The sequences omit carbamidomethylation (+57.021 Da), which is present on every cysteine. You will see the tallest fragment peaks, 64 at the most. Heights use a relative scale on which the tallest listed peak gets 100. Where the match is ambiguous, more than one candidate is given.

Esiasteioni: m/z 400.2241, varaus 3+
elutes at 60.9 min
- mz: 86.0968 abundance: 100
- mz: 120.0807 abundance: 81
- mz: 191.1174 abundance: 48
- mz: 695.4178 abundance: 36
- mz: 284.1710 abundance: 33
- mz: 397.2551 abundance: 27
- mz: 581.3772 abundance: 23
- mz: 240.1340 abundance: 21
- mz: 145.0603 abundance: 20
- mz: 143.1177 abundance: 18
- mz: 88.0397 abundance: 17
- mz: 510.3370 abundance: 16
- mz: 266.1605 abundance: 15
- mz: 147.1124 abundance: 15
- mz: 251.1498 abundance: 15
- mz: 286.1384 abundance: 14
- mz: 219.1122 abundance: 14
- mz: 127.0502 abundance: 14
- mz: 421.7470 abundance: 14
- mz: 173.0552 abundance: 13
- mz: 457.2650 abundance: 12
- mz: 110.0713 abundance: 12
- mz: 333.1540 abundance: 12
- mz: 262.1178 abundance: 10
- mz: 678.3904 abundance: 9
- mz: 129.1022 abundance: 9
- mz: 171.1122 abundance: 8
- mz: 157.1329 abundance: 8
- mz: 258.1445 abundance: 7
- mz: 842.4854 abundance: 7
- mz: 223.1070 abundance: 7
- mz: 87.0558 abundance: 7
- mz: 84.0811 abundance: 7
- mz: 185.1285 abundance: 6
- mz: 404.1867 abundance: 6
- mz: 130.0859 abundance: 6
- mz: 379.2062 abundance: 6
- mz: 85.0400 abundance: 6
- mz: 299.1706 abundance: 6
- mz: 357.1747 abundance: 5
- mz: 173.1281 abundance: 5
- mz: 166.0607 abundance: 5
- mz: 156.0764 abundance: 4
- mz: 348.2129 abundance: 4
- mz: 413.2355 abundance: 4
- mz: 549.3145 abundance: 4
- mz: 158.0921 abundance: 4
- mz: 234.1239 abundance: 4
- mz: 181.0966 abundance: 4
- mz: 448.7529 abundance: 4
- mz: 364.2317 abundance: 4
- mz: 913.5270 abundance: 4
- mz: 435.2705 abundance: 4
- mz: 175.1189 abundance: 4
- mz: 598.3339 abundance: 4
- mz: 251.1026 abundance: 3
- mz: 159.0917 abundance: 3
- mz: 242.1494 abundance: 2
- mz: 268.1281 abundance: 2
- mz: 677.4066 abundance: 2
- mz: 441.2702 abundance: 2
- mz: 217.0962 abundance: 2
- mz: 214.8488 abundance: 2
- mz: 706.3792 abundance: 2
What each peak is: {"y1 +K": 147.1124, "y2 +H": 284.1710, "y3 +I": 397.2551, "y4 +I": 510.3370, "y5 +A": 581.3772, "y6 +N": 695.4178, "y6(2+)": 348.2129, "y7 +F": 842.4854, "y7(2+)": 421.7470, "y8 +A": 913.5270, "y8(2+)": 457.2650, "b2 +DG": 173.0552, "b3 +L": 286.1384, "b4 +A": 357.1747, "y1-H2O": 129.1022, "y1-NH3": 130.0859, "y2-H2O": 266.1605, "y6-NH3": 678.3904, "y7-NH3(2+)": 413.2355, "y8-NH3(2+)": 448.7529, "b3-H2O": 268.1281, "a1": 88.0397, "a2": 145.0603, "a3": 258.1445, "int. GL-CO": 143.1177, "int. LA-CO": 157.1329, "int. GL": 171.1122, "int. LA": 185.1285, "int. AF-CO": 191.1174, "int. AF": 219.1122, "int. FN-CO": 234.1239, "int. GLA": 242.1494, "int. IH": 251.1498, "int. FN": 262.1178, "int. NAI": 299.1706, "int. AFN": 333.1540, "int. IIH": 364.2317, "int. AIIH": 435.2705, "imm(K-NH3)": 84.0811, "imm(L/I)": 86.0968, "imm(N)": 87.0558, "imm(H)": 110.0713, "imm(F)": 120.0807}
Best match: DGLAFNAIIHK (prob. 99%)
Modified residues: none | Molecular formula: C55H87N15O15 | Calculated mass: 1197.6506 Da

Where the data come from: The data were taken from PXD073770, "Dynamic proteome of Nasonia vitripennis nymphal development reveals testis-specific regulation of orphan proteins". The specimen is from Nasonia vitripennis. Digestion enzyme: trypsin. Measured on Q Exactive HF.